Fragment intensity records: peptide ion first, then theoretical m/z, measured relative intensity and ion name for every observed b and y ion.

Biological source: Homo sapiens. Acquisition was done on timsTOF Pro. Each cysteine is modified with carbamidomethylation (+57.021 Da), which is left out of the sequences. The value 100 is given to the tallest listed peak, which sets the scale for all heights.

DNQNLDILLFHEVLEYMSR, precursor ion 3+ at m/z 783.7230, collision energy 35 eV
<pre>
• 230.077|66 "b2"
• 358.136|48 "b3"
• 472.179|45 "b4"
• 556.255|100 "y4"
• 582.279|36 "y9^2+"
• 585.263|24 "b5"
• 655.814|51 "y10^2+"
• 700.290|42 "b6"
• 712.356|47 "y11^2+"
• 768.898|44 "y12^2+"
• 798.381|35 "y6"
• 825.440|50 "y13^2+"
• 882.953|50 "y14^2+"
• 897.450|43 "y7"
• 897.457|29 "b15^2+"
• 939.495|41 "y15^2+"
• 996.517|57 "y16^2+"
• 1026.492|18 "y8"
• 1044.509|30 "b17^2+"
• 1060.546|31 "y17^2+"
• 1163.551|18 "y9"
• 1310.620|12 "y10"
</pre>

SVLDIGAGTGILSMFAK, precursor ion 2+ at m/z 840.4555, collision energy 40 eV
<pre>
• 365.218|38 "y3"
• 415.219|82 "b4"
• 496.259|64 "y4"
• 528.303|43 "b5"
• 583.291|66 "y5"
• 809.459|100 "y7"
• 866.480|38 "y8"
• 967.528|94 "y9"
• 984.536|39 "b11"
• 1024.550|40 "y10"
• 1095.587|78 "y11"
• 1152.608|44 "y12"
• 1265.692|46 "y13"
• 1380.719|58 "y14"
</pre>

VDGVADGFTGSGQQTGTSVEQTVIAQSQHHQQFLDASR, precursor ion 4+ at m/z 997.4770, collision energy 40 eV
<pre>
• 371.193|84 "b4"
• 442.230|65 "b5"
• 448.215|47 "y4"
• 557.257|82 "b6"
• 614.278|73 "b7"
• 727.350|83 "y12^2+"
• 761.346|54 "b8"
• 791.379|48 "y13^2+"
• 826.898|100 "y14^2+"
• 862.394|59 "b9"
• 883.440|58 "y15^2+"
• 919.416|8 "b10"
• 1047.527|27 "y18^2+"
• 1101.544|25 "y9"
• 1112.049|35 "y19^2+"
• 1161.583|76 "y20^2+"
• 1205.099|79 "y21^2+"
• 1255.623|43 "y22^2+"
</pre>